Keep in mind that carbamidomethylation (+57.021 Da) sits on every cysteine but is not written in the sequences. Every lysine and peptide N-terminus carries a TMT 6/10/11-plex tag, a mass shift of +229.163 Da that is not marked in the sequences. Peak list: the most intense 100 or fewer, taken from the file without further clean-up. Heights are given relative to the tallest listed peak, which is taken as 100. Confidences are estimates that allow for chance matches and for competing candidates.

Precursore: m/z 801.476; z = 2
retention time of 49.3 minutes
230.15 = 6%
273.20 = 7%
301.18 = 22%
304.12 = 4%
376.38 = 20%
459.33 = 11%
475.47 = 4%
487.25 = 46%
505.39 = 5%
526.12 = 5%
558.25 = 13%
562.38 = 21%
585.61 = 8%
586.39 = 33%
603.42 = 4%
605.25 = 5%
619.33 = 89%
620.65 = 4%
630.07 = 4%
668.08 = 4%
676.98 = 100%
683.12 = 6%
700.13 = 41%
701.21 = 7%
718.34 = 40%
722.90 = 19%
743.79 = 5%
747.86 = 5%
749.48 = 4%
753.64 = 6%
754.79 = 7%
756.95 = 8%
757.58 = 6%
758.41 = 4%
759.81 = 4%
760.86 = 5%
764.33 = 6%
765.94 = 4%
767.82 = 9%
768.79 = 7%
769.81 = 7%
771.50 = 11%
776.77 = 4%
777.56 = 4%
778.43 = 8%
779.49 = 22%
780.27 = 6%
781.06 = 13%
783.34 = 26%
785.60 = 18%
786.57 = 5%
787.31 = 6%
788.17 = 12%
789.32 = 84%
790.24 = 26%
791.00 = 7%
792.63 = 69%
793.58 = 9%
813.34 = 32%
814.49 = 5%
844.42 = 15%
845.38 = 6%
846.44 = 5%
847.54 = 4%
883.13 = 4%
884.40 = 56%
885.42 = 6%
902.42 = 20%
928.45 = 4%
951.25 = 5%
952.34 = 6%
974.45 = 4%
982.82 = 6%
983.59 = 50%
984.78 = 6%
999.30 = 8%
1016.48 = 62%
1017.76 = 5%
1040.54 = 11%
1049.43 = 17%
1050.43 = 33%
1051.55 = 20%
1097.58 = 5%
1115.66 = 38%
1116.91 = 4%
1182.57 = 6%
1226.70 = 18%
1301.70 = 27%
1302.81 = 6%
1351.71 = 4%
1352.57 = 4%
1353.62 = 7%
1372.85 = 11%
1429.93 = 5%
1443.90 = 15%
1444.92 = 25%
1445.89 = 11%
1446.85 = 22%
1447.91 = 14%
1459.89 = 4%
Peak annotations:
376.38: y1 +K
505.39: y2 +E
562.38: y3 +G
619.33: y4 +G
718.34: y5 +V
789.32: y6 +A
902.42: y7 +L
1016.48: y8 +N
1115.66: y9 +V
1301.70: y10 +W
301.18: b1 +A
487.25: b2 +W
586.39: b3 +V
700.13: b4 +N
813.34: b5 +L
884.40: b6 +A
983.59: b7 +V
1040.54: b8 +G
1226.70: b10 +GE
771.50: y6-H2O
273.20: a1
459.33: a2
558.25: a3
792.63: p-H2O++
701.21: b4 M+1
790.24: y6 M+1
814.49: b5 M+1
984.78: b7 M+1
1302.81: y10 M+1
Best candidate: AWVNLAVGGEK
Confidence in the match: almost certain, 99%
PTMs: only the fixed ones; Formula: C68[13C]8H122N16[15N]2O19; Theoretical neutral mass: 1600.9343 Da; Matched intensity: 56%; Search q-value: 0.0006; Source protein: Coatomer subunit epsilon (Cope, O89079); Location: 187-197; Protein's organism: Mus musculus; Peptide ends: one end was not made by the enzyme; Order taken from the database: none

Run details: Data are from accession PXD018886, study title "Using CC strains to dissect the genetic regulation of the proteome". The sample was sourced from Mus musculus. Experimental condition: material: liver; strain: Collaborative Cross inbred strains (mixed); mixed: 10 Collaborative Cross mice of both sexes plus pooled reference channel. Digestion of the proteins employed trypsin. Mass spectrometer Orbitrap Fusion Lumos, fragmentation CID. Fragment masses are of low resolution, good to about 0.5 m/z.